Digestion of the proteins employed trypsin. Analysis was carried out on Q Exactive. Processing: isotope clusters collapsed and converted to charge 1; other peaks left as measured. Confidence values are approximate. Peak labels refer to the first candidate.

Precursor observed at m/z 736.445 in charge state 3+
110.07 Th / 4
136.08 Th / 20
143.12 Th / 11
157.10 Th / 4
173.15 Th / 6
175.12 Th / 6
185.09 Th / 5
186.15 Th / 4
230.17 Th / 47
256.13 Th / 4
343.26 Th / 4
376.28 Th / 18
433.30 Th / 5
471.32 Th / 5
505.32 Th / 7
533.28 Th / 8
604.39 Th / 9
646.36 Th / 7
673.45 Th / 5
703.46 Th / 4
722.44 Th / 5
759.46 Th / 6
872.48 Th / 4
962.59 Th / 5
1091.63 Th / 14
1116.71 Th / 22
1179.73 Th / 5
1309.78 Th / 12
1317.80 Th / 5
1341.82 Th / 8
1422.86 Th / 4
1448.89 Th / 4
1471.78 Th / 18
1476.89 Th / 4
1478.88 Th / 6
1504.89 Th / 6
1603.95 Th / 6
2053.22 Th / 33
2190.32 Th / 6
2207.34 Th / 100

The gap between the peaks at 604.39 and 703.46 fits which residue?
The two peaks differ by 99.07; this matches valine (V), residue mass 99.07.

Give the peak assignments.
136.08 immonium Y | 230.17 whole tag | 376.28 y1 | 505.32 y2 | 533.28 b3 | 604.39 y3 | 646.36 b4 | 703.46 y4 | 759.46 b5 | 1091.63 y7 | 1116.71 b6 | 1341.82 b8 | 1448.89 y8 | 1476.89 a9 | 1504.89 b9 | 1603.95 b10 | 2207.34 precursor

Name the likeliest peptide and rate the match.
{"(tmt)-SSEIIK(tmt)PQYVVEK(tmt)": 0.99}

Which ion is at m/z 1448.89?
That peak, m/z 1448.89, is y8: the last 8 residues (KPQYVVEK), charge 1+.

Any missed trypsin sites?
No missed cleavages.